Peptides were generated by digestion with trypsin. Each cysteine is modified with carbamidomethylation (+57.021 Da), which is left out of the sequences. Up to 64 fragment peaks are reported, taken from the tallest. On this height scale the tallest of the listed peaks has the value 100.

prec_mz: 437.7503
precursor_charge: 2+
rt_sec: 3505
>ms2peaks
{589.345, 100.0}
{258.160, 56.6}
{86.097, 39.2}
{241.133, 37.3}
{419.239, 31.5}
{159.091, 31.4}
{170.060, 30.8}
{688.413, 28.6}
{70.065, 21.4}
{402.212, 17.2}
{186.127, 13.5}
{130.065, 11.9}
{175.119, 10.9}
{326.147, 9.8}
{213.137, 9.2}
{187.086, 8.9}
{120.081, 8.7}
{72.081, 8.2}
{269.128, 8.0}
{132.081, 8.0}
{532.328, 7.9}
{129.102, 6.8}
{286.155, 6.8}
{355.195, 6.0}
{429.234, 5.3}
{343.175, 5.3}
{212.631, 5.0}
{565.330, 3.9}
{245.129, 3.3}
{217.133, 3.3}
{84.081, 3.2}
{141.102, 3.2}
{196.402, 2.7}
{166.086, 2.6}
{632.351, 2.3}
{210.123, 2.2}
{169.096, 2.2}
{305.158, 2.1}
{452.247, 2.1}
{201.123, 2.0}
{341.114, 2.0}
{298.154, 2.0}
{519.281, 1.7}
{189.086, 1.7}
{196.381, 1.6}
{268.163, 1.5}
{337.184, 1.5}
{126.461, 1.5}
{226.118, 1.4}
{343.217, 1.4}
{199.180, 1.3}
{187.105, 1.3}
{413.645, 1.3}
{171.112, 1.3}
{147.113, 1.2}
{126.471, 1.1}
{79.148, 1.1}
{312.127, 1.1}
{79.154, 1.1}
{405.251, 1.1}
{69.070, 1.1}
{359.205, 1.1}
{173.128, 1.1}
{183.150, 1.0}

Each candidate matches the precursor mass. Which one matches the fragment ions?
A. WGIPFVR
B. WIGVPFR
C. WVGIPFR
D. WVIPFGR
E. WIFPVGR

C: WVGIPFR. Totals of matched b and y ions: 2 for A, 3 for B, 7 for C, 4 for D and 2 for E.

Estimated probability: 0.99
Peak identities: 175.119: y1, 419.239: y3, 532.328: y4, 589.345: y5, 688.413: y6, 286.155: b2, 343.175: b3, 305.158: y2-NH3, 402.212: y3-NH3, 258.160: a2, 429.234: parent-NH3++, 171.112: int GI, 217.133: int PF-CO, 245.129: int PF, 268.163: int GIP, 70.065: imm(P), 72.081: imm(V), 86.097: imm(L/I), 120.081: imm(F), 159.091: imm(W)